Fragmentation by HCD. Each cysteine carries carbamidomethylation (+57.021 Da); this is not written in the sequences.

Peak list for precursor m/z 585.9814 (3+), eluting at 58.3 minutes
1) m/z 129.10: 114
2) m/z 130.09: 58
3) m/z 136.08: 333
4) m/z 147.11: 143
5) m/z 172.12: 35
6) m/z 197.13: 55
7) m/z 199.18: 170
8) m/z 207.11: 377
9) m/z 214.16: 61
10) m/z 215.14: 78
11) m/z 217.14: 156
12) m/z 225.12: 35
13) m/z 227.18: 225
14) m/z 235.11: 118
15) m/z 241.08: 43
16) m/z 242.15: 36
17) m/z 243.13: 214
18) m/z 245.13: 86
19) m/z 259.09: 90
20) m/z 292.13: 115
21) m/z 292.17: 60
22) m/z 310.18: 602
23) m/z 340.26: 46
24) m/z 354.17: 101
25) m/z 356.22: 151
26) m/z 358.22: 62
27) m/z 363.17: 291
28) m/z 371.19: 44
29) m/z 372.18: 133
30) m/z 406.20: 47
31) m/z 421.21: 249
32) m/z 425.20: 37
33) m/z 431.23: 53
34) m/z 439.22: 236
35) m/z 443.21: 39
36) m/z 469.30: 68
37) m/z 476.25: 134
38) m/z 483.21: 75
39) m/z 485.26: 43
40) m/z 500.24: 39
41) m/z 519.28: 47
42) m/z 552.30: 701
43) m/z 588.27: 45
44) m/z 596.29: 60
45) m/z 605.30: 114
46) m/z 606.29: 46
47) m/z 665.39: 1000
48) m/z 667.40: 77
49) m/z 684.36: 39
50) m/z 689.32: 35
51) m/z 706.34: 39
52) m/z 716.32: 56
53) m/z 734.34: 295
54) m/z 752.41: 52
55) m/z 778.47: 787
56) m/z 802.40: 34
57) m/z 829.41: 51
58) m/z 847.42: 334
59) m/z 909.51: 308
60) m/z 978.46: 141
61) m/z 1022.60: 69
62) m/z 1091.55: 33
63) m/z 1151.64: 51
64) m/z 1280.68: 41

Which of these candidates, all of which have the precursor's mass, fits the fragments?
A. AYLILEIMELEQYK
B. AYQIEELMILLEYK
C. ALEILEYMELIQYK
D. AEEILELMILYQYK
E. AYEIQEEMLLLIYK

It's B: AYQIEELMILLEYK. In terms of matched b and y ions, the counts are 3 for A, 18 for B, 2 for C, 3 for D and 7 for E.

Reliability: very strong, 99%
What each peak is: y(1) at 147.11; y(2) at 310.18; y(3) at 439.22; y(4) at 552.30; y(5) at 665.39; y(6) at 778.47; y(7) at 909.51; y(8) at 1022.60; y(9) at 1151.64; y(10) at 1280.68; b(2) at 235.11; b(3) at 363.17; b(4) at 476.25; b(5) at 605.30; b(6) at 734.34; b(7) at 847.42; b(8) at 978.46; b(9) at 1091.55; y(1)-H2O at 129.10; y(1)-NH3 at 130.09; y(2)-H2O at 292.17; y(3)-H2O at 421.21; y(12)-H2O++ at 752.41; b(5)-NH3 at 588.27; b(7)-H2O at 829.41; a(2) at 207.11; a(6) at 706.34; int. IL-CO at 199.18; int. QI-CO at 214.16; int. IE-CO at 215.14; int. LM-CO at 217.14; int. IE-H2O at 225.12; int. IL at 227.18; int. EE-H2O at 241.08; int. QI at 242.15; int. IE at 243.13; int. LM at 245.13; int. EE at 259.09; int. YQ at 292.13; int. ILL at 340.26; int. IEE-H2O at 354.17; int. LLE at 356.22; int. LMI at 358.22; int. QIE at 371.19; int. IEE at 372.18; int. LEY at 406.20; int. ILLE at 469.30; int. IEEL at 485.26; int. QIEE at 500.24; int. LLEY at 519.28; Imm-Y at 136.08